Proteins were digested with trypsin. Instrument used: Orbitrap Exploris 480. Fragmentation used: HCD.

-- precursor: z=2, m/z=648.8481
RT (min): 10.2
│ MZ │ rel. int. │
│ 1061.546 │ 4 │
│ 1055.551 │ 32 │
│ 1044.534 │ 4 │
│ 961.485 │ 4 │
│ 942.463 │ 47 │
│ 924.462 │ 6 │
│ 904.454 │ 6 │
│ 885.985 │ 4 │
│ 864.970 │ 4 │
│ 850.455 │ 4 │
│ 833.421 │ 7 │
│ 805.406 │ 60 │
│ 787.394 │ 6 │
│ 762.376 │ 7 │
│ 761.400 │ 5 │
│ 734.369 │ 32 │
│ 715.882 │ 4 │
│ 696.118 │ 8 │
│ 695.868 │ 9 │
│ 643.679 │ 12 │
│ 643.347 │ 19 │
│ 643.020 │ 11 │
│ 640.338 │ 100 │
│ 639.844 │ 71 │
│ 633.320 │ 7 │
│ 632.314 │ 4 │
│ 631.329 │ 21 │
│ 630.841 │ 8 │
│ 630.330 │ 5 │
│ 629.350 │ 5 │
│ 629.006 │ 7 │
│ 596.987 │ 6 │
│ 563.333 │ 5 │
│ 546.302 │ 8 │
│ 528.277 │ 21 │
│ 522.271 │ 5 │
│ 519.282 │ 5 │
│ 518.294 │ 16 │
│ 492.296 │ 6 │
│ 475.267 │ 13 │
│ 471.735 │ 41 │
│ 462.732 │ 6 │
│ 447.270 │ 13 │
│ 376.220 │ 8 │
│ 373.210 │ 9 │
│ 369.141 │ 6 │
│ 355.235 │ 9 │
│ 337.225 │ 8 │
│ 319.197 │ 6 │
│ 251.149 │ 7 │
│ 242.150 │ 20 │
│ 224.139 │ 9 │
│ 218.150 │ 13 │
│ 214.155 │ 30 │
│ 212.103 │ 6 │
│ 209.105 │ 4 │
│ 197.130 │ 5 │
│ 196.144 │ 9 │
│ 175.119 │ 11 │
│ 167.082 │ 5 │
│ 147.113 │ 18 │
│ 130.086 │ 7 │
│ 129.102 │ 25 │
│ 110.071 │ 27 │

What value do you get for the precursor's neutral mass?
Multiplying (m/z − 1.00728) by 2 gives a neutral mass of 1295.682 Da.

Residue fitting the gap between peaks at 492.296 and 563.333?
Taking the difference yields 71.037, in agreement with alanine (A), residue mass 71.037.

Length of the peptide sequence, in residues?
It has 13 residues.

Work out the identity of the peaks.
147.113 is y1, 218.150 is y2, 319.197 is y3, 376.220 is y4, 518.294 is y6, 633.320 is y7, 734.369 is y8, 805.406 is y9, 942.463 is y10, 471.735 is y10++, 1055.551 is y11, 528.277 is y11++, 242.150 is b2, 355.235 is b3, 492.296 is b4, 563.333 is b5, 129.102 is y1-H2O, 130.086 is y1-NH3, 787.394 is y9-H2O, 924.462 is y10-H2O, 462.732 is y10-H2O++, 224.139 is b2-H2O, 337.225 is b3-H2O, 475.267 is b4-NH3, 546.302 is b5-NH3, 761.400 is b7-H2O, 762.376 is b7-NH3, 833.421 is b8-NH3, 904.454 is b9-NH3, 961.485 is b10-NH3, 1061.546 is b11-H2O, 214.155 is a2, 639.844 is p-H2O++, 640.338 is p-NH3++, 209.105 is HA internal, 251.149 is LH internal, 110.071 is imm(H)

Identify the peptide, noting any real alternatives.
QILHATDAAGTAK
Confidence: 99%

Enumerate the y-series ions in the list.
y1, y2, y3, y4, y6, y7, y8, y9, y10 and y11.

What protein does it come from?
UBA/THIF-type NAD/FAD binding protein (Amuc_0522, B2UNZ0), residues 73 to 85.

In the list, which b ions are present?
b2, b3, b4 and b5.

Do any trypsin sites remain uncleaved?
The peptide contains none.